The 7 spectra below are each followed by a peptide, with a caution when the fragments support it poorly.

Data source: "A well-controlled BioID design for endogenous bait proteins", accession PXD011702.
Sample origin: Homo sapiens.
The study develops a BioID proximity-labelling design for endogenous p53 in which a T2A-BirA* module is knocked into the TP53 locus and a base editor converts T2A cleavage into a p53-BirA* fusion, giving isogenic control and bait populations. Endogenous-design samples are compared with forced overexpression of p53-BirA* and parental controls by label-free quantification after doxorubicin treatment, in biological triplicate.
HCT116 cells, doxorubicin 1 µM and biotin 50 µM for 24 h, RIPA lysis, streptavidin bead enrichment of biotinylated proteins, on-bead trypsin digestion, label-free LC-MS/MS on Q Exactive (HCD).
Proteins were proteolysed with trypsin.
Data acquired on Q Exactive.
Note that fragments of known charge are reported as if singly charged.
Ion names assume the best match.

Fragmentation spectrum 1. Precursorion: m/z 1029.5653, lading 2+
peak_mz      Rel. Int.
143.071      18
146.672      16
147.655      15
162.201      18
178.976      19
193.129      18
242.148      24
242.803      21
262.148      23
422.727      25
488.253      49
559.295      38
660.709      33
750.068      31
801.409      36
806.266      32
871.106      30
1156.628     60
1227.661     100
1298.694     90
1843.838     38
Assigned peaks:
ion	m/z
y5	488.253
y6 +A	559.295
y8 +EL	801.409
y11 +EIL	1156.628
y12 +A	1227.661
y13 +A	1298.694
b3 +AAV	242.148
Proposed sequence: AAVIEYLAAEILELAGNAAR
Match probability: 90%
Organism: Homo sapiens
Precursor neutral mass: 2057.116 Da

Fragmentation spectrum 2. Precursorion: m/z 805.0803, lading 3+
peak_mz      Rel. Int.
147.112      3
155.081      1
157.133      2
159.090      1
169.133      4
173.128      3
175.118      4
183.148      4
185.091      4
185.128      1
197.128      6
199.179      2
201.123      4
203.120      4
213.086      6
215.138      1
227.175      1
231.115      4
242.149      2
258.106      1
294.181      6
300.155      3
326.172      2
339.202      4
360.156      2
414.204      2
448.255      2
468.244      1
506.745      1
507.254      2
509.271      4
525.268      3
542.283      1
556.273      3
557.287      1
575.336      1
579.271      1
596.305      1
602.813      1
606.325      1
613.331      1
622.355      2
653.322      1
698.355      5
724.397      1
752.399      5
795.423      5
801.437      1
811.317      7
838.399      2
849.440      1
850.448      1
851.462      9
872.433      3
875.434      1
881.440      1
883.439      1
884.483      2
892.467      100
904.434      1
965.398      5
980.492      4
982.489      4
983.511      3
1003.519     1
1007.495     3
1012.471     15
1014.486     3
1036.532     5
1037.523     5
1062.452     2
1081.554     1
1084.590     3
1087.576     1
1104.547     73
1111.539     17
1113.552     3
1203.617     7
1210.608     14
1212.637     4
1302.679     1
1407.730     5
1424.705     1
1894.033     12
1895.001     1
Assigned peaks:
ion	m/z
y1 +R	175.118
y5	575.336
y7 +GY	795.423
y8 +P	892.467
y9 +D	1007.495
y10 +P	1104.547
y11 +V	1203.617
y12 +V	1302.679
b2 +MV	231.115
b3 +E	360.156
b6 +PIQ	698.355
b10	1012.471
b11 +V	1111.539
b12 +V	1210.608
y8-NH3	875.434
y17-H2O(2+)	849.440
a2	203.120
int. PG	155.081
int. VP-CO	169.133
int. PD-CO	185.091
int. VP	197.128
int. PD	213.086
int. IQ	242.149
int. GEA	258.106
int. VEP	326.172
int. PIQ	339.202
int. EPIQ	468.244
int. PIQGE	525.268
int. PIQGEA	596.305
Proposed sequence: MVEPIQGEAGVVVPDPGYLMGVR
Match probability: 99%
Organism: Homo sapiens
Precursor neutral mass: 2412.219 Da

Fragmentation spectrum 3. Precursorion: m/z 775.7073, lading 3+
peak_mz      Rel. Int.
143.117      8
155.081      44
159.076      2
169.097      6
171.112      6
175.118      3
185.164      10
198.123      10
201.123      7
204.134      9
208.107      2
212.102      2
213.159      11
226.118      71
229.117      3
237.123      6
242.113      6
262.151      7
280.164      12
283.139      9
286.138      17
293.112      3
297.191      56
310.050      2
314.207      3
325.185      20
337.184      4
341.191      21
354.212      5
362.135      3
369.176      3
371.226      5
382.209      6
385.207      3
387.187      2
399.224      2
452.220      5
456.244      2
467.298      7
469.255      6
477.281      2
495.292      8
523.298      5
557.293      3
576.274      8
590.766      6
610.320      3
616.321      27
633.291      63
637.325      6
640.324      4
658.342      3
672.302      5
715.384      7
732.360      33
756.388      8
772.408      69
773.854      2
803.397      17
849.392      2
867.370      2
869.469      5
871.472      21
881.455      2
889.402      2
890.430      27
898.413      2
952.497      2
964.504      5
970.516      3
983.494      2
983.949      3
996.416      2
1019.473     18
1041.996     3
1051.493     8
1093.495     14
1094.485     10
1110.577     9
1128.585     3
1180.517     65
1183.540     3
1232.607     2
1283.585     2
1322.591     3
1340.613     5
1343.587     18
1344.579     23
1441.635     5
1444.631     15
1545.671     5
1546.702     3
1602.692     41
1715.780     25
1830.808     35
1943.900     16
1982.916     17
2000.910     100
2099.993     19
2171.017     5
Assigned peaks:
ion	m/z
y2 +GK	204.134
y3 +H	341.191
y4 +Q	469.255
y5 +F	616.321
y6 +V	715.384
y7 +G	772.408
y8 +V	871.472
y9 +C(cys)	1093.495
y10 +S	1180.517
y10(2+)	590.766
y11 +Y	1343.587
y11(2+)	672.302
y12 +T	1444.631
y13 +T	1545.671
y14 +G	1602.692
y15 +L	1715.780
y16 +D	1830.808
y17 +I	1943.900
y18 +G	2000.910
y19 +V	2099.993
y20 +A	2171.017
b2 +GP	155.081
b3 +A	226.118
b4 +V	325.185
b5 +G	382.209
b6 +I	495.292
b7 +D	610.320
b10 +LGT	881.455
b13 +TYS	1232.607
y4-NH3	452.220
y15-H2O(2+)	849.392
y18-H2O	1982.916
y19-NH3(2+)	1041.996
b3-H2O	208.107
b6-H2O	477.281
b11-H2O	964.504
a3	198.123
a4	297.191
a5	354.212
a6	467.298
int. AV-CO	143.117
int. GT	159.076
int. PA	169.097
int. AV	171.112
int. ID-CO	201.123
int. ID	229.117
int. GID	286.138
int. SC(cys)	310.050
int. VGID	385.207
int. DLGT	387.187
int. GIDL	399.224
y11+i	1344.579
Proposed sequence: GPAVGIDLGTTYSC(cys)VGVFQHGK
Match probability: 90%
Organism: Homo sapiens
Precursor neutral mass: 2324.100 Da

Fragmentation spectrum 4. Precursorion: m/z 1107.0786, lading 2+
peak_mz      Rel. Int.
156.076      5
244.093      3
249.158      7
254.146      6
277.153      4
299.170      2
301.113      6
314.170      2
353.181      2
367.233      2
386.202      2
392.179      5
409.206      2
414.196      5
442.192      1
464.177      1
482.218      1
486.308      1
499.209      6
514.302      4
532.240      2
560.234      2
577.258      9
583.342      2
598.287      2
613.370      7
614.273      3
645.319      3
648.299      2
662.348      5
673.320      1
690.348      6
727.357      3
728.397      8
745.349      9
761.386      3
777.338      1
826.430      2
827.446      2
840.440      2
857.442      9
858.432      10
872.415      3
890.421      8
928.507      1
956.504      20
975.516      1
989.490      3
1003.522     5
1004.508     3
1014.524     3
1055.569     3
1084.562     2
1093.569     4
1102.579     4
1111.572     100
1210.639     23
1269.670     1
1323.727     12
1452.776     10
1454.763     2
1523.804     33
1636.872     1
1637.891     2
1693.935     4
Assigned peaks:
ion	m/z
y1 +H	156.076
y4 +DEV	499.209
y5 +V	598.287
y6 +F	745.349
y7 +L	858.432
y9 +GV	1014.524
y10 +P	1111.572
y11 +V	1210.639
y12 +L	1323.727
y13 +E	1452.776
y14 +A	1523.804
y15 +I	1636.872
y16 +G	1693.935
b2 +YI	277.153
b3 +D	392.179
b5 +QG	577.258
b6 +I	690.348
b7 +A	761.386
b8 +E	890.421
b9 +L	1003.522
b10 +V	1102.579
y10-H2O	1093.569
b5-NH3	560.234
b6-NH3	673.320
b8-H2O	872.415
b10-H2O	1084.562
a2	249.158
a6	662.348
a9	975.516
int. DQ	244.093
int. QGI	299.170
int. DQG	301.113
int. IAE	314.170
int. LVPG	367.233
int. IDQG	414.196
int. PGVLF	514.302
int. PGVLFV	613.370
Proposed sequence: YIDQGIAELVPGVLFVDEVH
Match probability: 99%
Organism: Homo sapiens
Precursor neutral mass: 2212.143 Da

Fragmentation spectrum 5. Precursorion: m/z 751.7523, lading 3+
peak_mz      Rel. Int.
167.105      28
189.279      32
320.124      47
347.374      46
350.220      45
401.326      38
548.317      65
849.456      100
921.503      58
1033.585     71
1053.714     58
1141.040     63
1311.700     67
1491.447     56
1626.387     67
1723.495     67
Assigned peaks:
ion	m/z
y4	548.317
y7 +MGI	849.456
y9 +IA	1033.585
Proposed sequence: VADVNLPAAQLQIAMGIPLYR
Match probability: 60%
Precursor neutral mass: 2252.235 Da

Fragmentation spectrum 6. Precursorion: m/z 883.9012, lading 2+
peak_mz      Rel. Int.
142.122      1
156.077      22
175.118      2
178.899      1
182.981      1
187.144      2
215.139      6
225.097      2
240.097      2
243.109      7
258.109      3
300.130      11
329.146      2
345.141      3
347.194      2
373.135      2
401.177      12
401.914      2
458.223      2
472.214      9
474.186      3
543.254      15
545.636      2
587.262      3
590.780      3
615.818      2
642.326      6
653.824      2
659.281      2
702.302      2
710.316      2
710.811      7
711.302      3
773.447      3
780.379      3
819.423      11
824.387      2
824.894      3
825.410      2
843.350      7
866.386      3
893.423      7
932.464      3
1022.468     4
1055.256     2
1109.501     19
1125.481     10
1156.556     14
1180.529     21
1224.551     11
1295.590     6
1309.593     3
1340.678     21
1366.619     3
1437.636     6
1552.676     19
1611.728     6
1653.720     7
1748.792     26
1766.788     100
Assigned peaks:
ion	m/z
y1 +H	156.077
y2 +S	243.109
y3 +G	300.130
y4 +T	401.177
y5 +A	472.214
y6 +A	543.254
y7 +V	642.326
y9 +NH	893.423
y10 +E	1022.468
y11 +S	1109.501
y12 +A	1180.529
y12(2+)	590.780
y13 +E	1309.593
y14 +Q	1437.636
y15 +D	1552.676
y16 +T	1653.720
b2 +IT	215.139
b4 +DQ	458.223
b5 +E	587.262
b10	1125.481
b11 +V	1224.551
b12 +A	1295.590
b13 +A	1366.619
b16 +TGS	1611.728
y2-H2O	225.097
y14-H2O(2+)	710.316
y14-NH3(2+)	710.811
a2	187.144
parent	1766.788
int. QE-H2O	240.097
int. QE	258.109
int. QEA	329.146
int. TDQ	345.141
int. DQE	373.135
int. TDQE	474.186
Proposed sequence: ITDQEASENHVAATGSH
Match probability: 99%
Organism: Homo sapiens
Precursor neutral mass: 1765.788 Da

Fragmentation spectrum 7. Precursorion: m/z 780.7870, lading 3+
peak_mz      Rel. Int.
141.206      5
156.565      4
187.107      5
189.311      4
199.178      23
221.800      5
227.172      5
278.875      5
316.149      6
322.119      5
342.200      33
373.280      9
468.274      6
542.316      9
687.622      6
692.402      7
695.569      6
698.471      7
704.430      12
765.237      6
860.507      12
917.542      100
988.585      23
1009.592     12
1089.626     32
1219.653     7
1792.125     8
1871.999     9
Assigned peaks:
ion	m/z
y3 +LIK	373.280
y6 +MTV	704.430
y8 +GV	860.507
y9 +G	917.542
y10 +A	988.585
y11 +T	1089.626
b2 +LL	227.172
b3 +D	342.200
b5 +VT	542.316
b10	1009.592
a2	199.178
int. DVT	316.149
Proposed sequence: LLDVTPLSLGIETAGGVMTVLIK
Match probability: 90%
Organism: Homo sapiens
Precursor neutral mass: 2339.339 Da